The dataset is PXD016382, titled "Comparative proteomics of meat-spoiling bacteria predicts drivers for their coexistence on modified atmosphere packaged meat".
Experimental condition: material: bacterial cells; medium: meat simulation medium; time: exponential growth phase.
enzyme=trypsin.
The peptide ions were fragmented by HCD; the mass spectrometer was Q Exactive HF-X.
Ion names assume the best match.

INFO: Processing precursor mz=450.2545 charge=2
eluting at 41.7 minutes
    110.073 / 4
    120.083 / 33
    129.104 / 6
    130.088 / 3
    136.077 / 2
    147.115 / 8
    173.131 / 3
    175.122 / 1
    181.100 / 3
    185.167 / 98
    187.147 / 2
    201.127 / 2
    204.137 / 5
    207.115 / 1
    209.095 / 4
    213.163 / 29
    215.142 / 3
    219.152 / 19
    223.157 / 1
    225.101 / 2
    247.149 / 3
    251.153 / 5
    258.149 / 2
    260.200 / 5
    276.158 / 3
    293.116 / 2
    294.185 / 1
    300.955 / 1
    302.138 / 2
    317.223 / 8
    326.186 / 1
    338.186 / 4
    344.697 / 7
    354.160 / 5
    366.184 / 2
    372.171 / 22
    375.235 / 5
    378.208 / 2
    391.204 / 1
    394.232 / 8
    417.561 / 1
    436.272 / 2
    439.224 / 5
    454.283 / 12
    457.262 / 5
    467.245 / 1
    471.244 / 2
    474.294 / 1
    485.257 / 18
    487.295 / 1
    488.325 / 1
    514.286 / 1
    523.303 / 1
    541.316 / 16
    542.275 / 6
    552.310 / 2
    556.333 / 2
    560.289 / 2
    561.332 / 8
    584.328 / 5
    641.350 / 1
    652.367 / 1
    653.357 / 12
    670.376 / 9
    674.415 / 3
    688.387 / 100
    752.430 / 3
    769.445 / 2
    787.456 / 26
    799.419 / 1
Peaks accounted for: 147.115 y(1), 276.158 y(2), 439.224 y(3), 552.310 y(4), 653.357 y(5), 752.430 y(6), 247.149 b(2), 129.104 y(1)-H2O, 130.088 y(1)-NH3, 258.149 y(2)-H2O, 219.152 a(2), 120.083 imm(F), 136.077 imm(Y)
Peptide: FVTLYEK
Match confidence: 99%
Modifications: none
Calculated monoisotopic mass: 898.4800 Da
Precursor error: +16.0 ppm
Bonds covered: 6 of 6
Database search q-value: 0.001
Source protein: DUF4176 domain-containing protein (CKN69_01105, A0A7Z8D1M2)
Species: Carnobacterium divergens